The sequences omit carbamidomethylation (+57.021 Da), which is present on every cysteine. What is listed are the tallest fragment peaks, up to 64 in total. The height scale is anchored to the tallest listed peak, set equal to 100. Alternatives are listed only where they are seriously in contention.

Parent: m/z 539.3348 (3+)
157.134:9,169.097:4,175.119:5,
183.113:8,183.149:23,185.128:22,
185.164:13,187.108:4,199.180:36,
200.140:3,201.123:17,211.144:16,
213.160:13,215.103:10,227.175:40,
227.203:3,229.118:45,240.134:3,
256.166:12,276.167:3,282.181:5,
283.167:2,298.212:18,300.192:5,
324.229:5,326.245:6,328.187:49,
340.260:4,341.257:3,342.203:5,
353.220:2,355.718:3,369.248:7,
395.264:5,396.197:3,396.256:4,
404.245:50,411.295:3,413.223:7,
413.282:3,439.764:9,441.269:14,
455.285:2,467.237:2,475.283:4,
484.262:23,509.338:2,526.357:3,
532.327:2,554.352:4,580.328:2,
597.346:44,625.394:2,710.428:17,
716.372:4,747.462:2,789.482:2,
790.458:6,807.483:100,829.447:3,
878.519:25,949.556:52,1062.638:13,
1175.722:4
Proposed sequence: LDVLLIAAPILAHTR
Est. probability: 99%
Calculated mass: 1614.9821 Da
Source protein: DUF2863 family protein (Rmet_2494, Q1LKF5)
Residues: 96-110
Species: Cupriavidus metallidurans
Stretches of unproven order: L1-D2
Peak identities: y1+ (175.119); y2+ (276.167); y3+ (413.223); y4+ (484.262); y5+ (597.346); y6+ (710.428); y6++ (355.718); y7+ (807.483); y7++ (404.245); y8+ (878.519); y8++ (439.764); y9+ (949.556); y9++ (475.283); y10+ (1062.638); y11+ (1175.722); b2+ (229.118); b3+ (328.187); b4+ (441.269); b5+ (554.352); y3-NH3+ (396.197); y4-NH3+ (467.237); y7-H2O+ (789.482); y7-NH3+ (790.458); a2+ (201.123); a3+ (300.192); a5+ (526.357); IA-CO internal (157.134); AP internal (169.097); PI-CO internal (183.149); IA internal (185.128); VL-CO internal (185.164); DV-CO internal (187.108); LL-CO internal (199.180); PI internal (211.144); VL internal (213.160); DV internal (215.103); LL internal (227.175); AAP internal (240.134); IAA internal (256.166); API internal (282.181); LIA internal (298.212); PIL internal (324.229); VLL internal (326.245); LLI internal (340.260); IAAP internal (353.220); LIAA internal (369.248); APIL internal (395.264); LLIA internal (411.295); PILAH internal (532.327)

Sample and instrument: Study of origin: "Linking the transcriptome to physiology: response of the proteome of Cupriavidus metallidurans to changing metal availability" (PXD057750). In terms of species, the sample is from Cupriavidus metallidurans CH34. Recorded for this sample: medium: Tris-buffered mineral salt medium with sodium gluconate. The proteins underwent trypsin digestion. Mass spectrometer: Orbitrap Exploris 480. Fragmentation method: HCD.